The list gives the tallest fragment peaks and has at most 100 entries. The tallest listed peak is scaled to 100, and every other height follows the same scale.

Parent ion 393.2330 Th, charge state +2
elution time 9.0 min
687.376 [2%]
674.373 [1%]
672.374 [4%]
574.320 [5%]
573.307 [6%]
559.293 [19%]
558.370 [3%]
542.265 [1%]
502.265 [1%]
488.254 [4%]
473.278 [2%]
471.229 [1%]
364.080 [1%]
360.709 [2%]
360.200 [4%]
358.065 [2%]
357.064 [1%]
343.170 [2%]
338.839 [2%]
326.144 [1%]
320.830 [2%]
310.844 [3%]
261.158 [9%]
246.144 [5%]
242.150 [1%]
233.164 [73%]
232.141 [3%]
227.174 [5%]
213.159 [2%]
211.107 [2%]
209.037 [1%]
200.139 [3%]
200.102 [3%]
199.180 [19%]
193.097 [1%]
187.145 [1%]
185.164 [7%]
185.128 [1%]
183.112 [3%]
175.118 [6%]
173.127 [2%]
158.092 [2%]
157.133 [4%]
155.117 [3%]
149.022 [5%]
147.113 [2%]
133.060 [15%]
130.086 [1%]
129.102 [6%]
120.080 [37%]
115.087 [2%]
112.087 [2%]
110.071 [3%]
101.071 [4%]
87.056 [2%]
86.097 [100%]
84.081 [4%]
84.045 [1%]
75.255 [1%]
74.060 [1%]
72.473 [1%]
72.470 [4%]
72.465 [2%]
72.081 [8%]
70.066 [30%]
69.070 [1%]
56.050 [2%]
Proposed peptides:
- LLAQQGR 0.99
PTMs: none; Elemental formula: C33H60N12O10; Monoisotopic mass: 784.4555 Da; Precursor error: -5.2 ppm; Share of listed intensity explained: 39%; Backbone bonds with an ion: 6 of 6; Protein: Putative Cytochrome c552 (NITMOv2_3833, A0A0K2GHW9); Residues: 115-121; Order not fixed by the main ion series: none
Assigned peaks: L/I immonium = 86.097; a2 = 199.180; y5 = 559.293; y1 = 175.118; b2 = 227.174; y3 = 360.200; y6 = 672.374; y4 = 488.254; Q immonium = 101.071; y2 = 232.141; R-NH3 immonium = 112.087; y1-NH3 = 158.092; y3-NH3 = 343.170; Q-NH3 immonium = 84.045; y4-NH3 = 471.229; y5-NH3 = 542.265

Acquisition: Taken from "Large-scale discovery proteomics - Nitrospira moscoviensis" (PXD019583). Origin (species): Nitrospira moscoviensis. Sample details: run type: fraction series; strain: M-1; genome: NZ_CP011801.1; material: cells; medium: NOB mineral salts medium with nitrite; setting: membrane bioreactor, steady state; extract: soluble protein fraction, high pH reversed-phase fractionated; fraction: high pH fraction 3. Enzymatic digestion was performed using trypsin. Tandem mass spectra were obtained on Q Exactive.